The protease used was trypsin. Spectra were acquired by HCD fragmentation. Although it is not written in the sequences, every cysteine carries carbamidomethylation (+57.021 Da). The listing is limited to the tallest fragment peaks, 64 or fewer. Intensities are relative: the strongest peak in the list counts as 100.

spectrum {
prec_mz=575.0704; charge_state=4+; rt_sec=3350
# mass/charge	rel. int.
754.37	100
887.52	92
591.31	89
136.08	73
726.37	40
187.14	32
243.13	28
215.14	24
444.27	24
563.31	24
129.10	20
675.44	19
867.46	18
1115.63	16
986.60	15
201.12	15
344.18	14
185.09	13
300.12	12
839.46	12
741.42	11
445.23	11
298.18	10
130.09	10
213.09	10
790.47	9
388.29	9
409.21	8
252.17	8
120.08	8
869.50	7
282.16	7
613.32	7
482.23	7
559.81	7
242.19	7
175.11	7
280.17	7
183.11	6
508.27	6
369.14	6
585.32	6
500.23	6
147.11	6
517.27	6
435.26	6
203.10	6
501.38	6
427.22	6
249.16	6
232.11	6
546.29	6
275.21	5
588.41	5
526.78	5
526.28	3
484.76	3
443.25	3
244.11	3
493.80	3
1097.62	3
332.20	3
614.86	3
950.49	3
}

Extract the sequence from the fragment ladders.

The precursor at m/z 575.0704 with charge 4+ has a neutral mass of 2296.252 Da.

y fragments, read from the C-terminus, starting with one water and one proton (19.018):
y1 147.11: +128.09 = K
y2 275.21: +128.10 = K
y3 388.29: +113.08 = L/I
y4 501.38: +113.09 = L/I
y5 588.41: +87.03 = S
y6 675.44: +87.03 = S
y7 790.47: +115.03 = D
y8 887.52: +97.05 = P
y9 986.60: +99.08 = V
y10 1115.63: +129.03 = E
Difference between MH+ and the last y ion: 1181.63 = a gap of unknown composition

b ladder, read from the N-terminal end, beginning with a proton (1.007):
b? 591.31: +590.30 = a gap of unknown composition
b? 754.37: +163.06 = Y
b? 867.46: +113.09 = L/I

From b 867.46, y 1115.63 and the neutral mass: 315.18 = a gap of unknown composition

The steps fix {590.30}YL{315.18}EVPDSSLLKK, where a mass stands for residues that they leave open. L is written for L/I.

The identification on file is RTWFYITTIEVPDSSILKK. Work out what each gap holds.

590.30: RTWF, 590.297 by calculation
315.18: TTI, 315.179 by calculation
The peptide's calculated mass is 2296.247 Da.

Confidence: confident, 99%
Fragment annotation: 120.08: Imm-F; 129.10: y1-H2O+; 130.09: y1-NH3+; 136.08: Imm-Y; 147.11: y1+; 175.11: int TT-CO; 183.11: int SI-H2O; 185.09: int PD-CO; 187.14: int IT-CO; 201.12: int SI; 203.10: int TT; 213.09: int PD; 215.14: int IT; 242.19: int LK; 243.13: int IE; 275.21: y2+; 300.12: int PDS; 344.18: int TIE; 388.29: y3+; 427.22: b3-NH3+; 435.26: y8-H2O++; 443.25: int TIEV; 444.27: y8++; 484.76: b7++; 493.80: y9++; 500.23: int PDSSI; 501.38: y4+; 563.31: a4+; 588.41: y5+; 591.31: b4+; 613.32: int PDSSIL; 614.86: y11++; 675.44: y6+; 726.37: a5+; 754.37: b5+; 790.47: y7+; 839.46: a6+; 867.46: b6+; 869.50: y8-H2O+; 887.52: y8+; 950.49: b7-H2O+; 986.60: y9+; 1097.62: y10-H2O+; 1115.63: y10+